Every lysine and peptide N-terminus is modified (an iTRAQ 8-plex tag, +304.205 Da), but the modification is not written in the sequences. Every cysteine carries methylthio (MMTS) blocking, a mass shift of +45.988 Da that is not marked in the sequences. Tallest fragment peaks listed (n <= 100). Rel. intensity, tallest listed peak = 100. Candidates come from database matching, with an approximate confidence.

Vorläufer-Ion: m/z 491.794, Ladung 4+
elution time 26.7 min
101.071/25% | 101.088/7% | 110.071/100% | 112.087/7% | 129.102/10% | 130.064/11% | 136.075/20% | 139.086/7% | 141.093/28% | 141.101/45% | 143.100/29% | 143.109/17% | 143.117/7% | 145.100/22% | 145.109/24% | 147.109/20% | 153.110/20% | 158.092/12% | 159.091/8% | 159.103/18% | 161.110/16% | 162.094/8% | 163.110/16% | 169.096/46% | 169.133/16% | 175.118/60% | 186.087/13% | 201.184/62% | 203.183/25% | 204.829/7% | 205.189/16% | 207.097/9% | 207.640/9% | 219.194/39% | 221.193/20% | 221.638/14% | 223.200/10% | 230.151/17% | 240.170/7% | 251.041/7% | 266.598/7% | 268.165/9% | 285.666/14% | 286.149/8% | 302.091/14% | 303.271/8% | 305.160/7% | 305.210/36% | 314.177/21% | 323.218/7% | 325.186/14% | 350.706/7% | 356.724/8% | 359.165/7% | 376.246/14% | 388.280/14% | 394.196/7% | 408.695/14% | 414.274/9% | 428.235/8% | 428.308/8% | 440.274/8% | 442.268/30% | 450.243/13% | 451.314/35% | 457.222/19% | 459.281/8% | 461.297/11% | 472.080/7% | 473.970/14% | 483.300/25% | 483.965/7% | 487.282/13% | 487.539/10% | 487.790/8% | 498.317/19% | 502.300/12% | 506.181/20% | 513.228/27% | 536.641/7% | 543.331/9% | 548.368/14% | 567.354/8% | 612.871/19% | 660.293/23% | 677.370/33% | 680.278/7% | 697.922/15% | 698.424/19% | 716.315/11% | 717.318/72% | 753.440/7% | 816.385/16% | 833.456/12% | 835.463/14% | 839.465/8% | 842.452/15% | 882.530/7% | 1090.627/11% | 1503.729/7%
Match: HQGITQLKFQR (confidence 99%)
Mods: only the fixed ones | Chemical formula: C74[13C]14H146N26[15N]2O22 | Share of listed intensity explained: 27% | Backbone bonds with an ion: 8 of 10 | Measured neutral mass: 1963.147 Da | Order not shown by the fragments: T5-Q6, F9-Q10
Marked peaks: 110.071 immonium H, 175.118 y1, 305.210 tag ion, 442.268 b1, 101.071 immonium Q, 314.177 b3(2+), 498.317 y5(2+), 698.424 y9(2+) 13C, 612.871 y7(2+), 697.922 y9(2+), 285.666 b2(2+), 221.638 b1(2+), 487.282 prec-18(4+), 450.243 y3, 158.092 y1-17, 487.539 prec-17(4+), 414.274 a1, 487.790 prec-17(4+) 13C, 286.149 y2-17, 753.440 y10-17(2+), 882.530 y4, 112.087 immonium R-17

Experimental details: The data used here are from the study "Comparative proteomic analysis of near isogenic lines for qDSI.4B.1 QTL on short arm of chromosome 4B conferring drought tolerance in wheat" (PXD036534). This one is from Triticum aestivum. Sample conditions: strain: near-isogenic line pair qDSI.4B.1-8; material: flag leaf; time: 7 days after anthesis; fraction: 8. The protein sample was treated with trypsin for digestion. Spectra from Q Exactive HF.